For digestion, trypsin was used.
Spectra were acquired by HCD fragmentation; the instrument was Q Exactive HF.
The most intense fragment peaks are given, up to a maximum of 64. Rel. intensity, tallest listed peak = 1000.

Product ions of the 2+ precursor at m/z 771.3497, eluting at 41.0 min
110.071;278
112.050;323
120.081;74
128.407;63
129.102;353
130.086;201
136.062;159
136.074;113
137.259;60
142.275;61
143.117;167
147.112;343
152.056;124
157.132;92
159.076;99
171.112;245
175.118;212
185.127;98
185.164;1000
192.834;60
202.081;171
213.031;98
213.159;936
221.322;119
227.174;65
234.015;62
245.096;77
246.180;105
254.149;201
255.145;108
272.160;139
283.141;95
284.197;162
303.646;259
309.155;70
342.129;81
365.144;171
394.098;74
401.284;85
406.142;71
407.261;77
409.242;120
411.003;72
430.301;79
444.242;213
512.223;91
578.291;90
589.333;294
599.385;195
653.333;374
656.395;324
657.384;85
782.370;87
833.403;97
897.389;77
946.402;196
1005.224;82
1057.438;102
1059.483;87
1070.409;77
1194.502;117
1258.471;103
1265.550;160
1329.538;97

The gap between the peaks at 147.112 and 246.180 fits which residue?
Gap 99.068: valine (V), residue mass 99.068.

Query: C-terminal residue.
K, lysine.

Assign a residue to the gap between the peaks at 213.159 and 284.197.
Gap: 71.038 | Match: alanine (A) | Residue mass: 71.037

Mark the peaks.
y1 +K = 147.112, y2 +V = 246.180, y3 +Y = 409.242, y5 +PM(ox) = 653.333, y6 +E = 782.370, y7 +D = 897.389, y8 +C(cam) = 1057.438, y11 +ASN = 1329.538, b2 +VL = 213.159, b3 +A = 284.197, y1-H2O = 129.102, y1-NH3 = 130.086, y5-CH4SO = 589.333, y7-CH4SO = 833.403, y10-CH4SO = 1194.502, a2 = 185.164, int LAS-H2O = 254.149, int LAS = 272.160, int DEP = 342.129, Imm-Y = 136.074

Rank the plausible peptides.
VLASNC(cam)DEPM(ox)YVK
Chance of being right: 0.98
Other possibilities: none close

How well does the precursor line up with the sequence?
The m/z should be 771.3524 in theory, so the error is -3.4 ppm.

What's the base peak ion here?
Assignment for m/z 185.164: a2, i.e. the first 2 residues (VL), charge 1+, minus CO.

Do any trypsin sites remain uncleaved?
Zero missed sites.